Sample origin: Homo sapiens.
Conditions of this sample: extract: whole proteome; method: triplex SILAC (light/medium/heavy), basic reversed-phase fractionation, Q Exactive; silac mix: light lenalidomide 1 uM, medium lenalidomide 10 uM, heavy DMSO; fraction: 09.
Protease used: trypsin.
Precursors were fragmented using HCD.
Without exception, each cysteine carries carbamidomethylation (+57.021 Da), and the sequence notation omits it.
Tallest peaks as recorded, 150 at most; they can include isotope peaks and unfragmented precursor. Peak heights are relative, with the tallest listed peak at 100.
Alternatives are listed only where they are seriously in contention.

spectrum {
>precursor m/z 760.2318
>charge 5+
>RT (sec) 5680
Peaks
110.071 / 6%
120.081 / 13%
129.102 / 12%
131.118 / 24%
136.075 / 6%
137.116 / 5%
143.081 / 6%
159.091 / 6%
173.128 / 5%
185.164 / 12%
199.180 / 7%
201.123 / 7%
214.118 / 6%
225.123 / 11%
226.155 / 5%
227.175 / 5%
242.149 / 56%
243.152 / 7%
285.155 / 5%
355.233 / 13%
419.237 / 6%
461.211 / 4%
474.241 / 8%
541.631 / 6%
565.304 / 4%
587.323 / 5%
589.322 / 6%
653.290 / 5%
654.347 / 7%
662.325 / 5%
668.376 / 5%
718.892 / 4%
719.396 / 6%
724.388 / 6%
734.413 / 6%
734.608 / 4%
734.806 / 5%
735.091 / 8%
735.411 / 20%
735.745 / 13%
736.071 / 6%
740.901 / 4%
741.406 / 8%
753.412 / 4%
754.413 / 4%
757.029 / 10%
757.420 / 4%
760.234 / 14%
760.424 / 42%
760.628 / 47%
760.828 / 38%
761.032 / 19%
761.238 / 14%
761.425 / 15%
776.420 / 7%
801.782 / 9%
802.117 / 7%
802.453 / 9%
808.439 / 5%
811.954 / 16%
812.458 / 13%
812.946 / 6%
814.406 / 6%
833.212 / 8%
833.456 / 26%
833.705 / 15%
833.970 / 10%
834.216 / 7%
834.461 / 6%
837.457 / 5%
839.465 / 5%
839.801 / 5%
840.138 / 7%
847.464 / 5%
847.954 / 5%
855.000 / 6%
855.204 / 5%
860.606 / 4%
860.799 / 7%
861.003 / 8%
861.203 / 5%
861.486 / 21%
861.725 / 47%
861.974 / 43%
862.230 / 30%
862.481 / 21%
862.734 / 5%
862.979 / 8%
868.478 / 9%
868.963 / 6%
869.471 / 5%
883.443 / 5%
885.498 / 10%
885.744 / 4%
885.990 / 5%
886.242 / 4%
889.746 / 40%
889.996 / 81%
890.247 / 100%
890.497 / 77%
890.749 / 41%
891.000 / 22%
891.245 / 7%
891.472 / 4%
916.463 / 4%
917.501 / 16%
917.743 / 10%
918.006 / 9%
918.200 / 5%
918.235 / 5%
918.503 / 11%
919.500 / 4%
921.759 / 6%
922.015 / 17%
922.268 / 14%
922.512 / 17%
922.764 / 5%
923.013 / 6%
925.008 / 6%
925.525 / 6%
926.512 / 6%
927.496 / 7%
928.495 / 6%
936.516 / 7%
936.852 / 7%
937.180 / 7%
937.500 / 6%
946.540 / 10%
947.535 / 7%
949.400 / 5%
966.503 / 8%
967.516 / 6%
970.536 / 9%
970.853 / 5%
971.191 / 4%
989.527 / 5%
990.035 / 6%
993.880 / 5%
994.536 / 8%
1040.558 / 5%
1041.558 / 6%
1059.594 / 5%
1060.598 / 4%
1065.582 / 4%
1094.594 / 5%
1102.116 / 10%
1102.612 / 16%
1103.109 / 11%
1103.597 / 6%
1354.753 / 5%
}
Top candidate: LQILSLRDNDLISLPKEIGELTQLKELHIQGNR [0.99]
Calculated mass: 3796.1211 Da
From protein: Ras suppressor protein 1 (RSU1, Q15404)
Residues: 159-191
Order taken from the database: L1-Q2, L4-L11, P15-K16, G19-L21, Q23-L24, Q30-R33
Marked peaks: 242.149 (b2); 1102.612 (y19^2+ isotope); 355.233 (b3); 1103.109 (y19^2+ 2nd isotope); 225.123 (b2-NH3); 1102.116 (y19^2+); 868.478 (y15^2+); 802.453 (y21^3+ 2nd isotope); 801.782 (y21^3+); 966.503 (y8); 474.241 (y4); 741.406 (b13^2+); 735.091 (y19^3+); 802.117 (y21^3+ isotope); 840.138 (y22^3+ 2nd isotope); 243.152 (b2 isotope); 419.237 (y7^2+); 724.388 (y6); 925.008 (y16^2+); 990.035 (y17^2+ isotope); 719.396 (y12^2+ isotope); 110.071 (H immonium); 839.801 (y22^3+ isotope); 587.323 (y5); 837.457 (y7); 1094.594 (y9); 989.527 (y17^2+); 668.376 (y11^2+); 839.465 (y22^3+); 718.892 (y12^2+)